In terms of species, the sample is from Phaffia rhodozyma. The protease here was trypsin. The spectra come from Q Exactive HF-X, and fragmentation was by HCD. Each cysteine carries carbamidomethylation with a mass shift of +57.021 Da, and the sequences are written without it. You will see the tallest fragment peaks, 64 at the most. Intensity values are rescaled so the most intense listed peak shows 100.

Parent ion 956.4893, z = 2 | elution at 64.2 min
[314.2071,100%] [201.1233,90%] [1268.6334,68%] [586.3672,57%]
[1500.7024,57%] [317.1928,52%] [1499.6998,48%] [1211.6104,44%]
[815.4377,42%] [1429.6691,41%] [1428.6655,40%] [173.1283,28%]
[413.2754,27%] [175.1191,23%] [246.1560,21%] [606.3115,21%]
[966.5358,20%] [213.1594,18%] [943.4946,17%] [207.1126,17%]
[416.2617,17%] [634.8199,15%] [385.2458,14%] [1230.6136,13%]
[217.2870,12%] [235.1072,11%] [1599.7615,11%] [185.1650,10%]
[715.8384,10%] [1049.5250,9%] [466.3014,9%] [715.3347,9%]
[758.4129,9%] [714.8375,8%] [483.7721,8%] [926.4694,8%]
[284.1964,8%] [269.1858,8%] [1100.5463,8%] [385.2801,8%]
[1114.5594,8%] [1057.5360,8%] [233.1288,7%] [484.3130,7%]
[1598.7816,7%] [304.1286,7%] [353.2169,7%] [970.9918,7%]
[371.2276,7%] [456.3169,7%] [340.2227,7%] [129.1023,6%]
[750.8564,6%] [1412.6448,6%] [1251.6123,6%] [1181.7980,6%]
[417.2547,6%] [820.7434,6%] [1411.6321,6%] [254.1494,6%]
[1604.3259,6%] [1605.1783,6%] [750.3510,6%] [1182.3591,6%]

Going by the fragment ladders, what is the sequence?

The neutral mass is 1910.964 Da for the 2+ precursor at m/z 956.4893.

With water plus a proton (19.018) as the starting point, the y ladder from the C-terminus reads:
y1 175.1191: +156.1013 = R
y2 246.1560: +71.0369 = A
y3 317.1928: +71.0368 = A
y4 416.2617: +99.0689 = V
y6 586.3672: +170.1055 = possibly A + V, or G + L/I
y8 758.4129: +172.0457 = possibly D + G
y9 815.4377: +57.0248 = G
y10 943.4946: +128.0569 = Q
y11 1057.5360: +114.0414 = N
y12 1114.5594: +57.0234 = G
y13 1211.6104: +97.0510 = P
y14 1268.6334: +57.0230 = G
y15 1428.6655: +160.0321 = C(+57.02)
y16 1499.6998: +71.0343 = A
y17 1598.7816: +99.0818 = V
Between the last y ion and the whole peptide (MH+): 313.19 = an unresolved gap

b ions: N-terminus first, starting mass one proton (1.007):
b2 201.1233: +200.1160 = possibly L/I + S, or T + V
b3 314.2071: +113.0838 = L/I
b4 413.2754: +99.0683 = V
b5 484.3130: +71.0376 = A

Partial sequence: [gap 200.1160]LVACGPGNQG[gap 172.0457][gap 170.1055]VAAR. Any L could be I.

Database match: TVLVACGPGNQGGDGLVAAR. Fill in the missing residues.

TV weighs 200.116, for the gap of 200.1160.
GD weighs 172.048, for the gap of 172.0457.
GL weighs 170.106, for the gap of 170.1055.
Total: 1910.963 Da calculated, 1910.964 Da from the precursor.

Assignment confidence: 99%
Interpreted peaks:
173.13 a2
175.12 y1
185.17 internal VL-28
201.12 b2
213.16 internal VL
246.16 y2
284.20 internal LVA
314.21 b3
317.19 y3
385.28 a4
413.28 b4
416.26 y4
456.32 a5
466.30 b5-18
484.31 b5
586.37 y6
606.31 y13(2+)
634.82 y14(2+)
714.84 y15(2+)
715.33 y15(2+) M+1
715.84 y15(2+) M+2
750.35 y16(2+)
750.86 y16(2+) M+1
758.41 y8
815.44 y9
926.47 y10-17
943.49 y10
1057.54 y11
1114.56 y12
1211.61 y13
1251.61 y14-17
1268.63 y14
1411.63 y15-17
1412.64 y15-17 M+1
1428.67 y15
1429.67 y15 M+1
1499.70 y16
1500.70 y16 M+1
1598.78 y17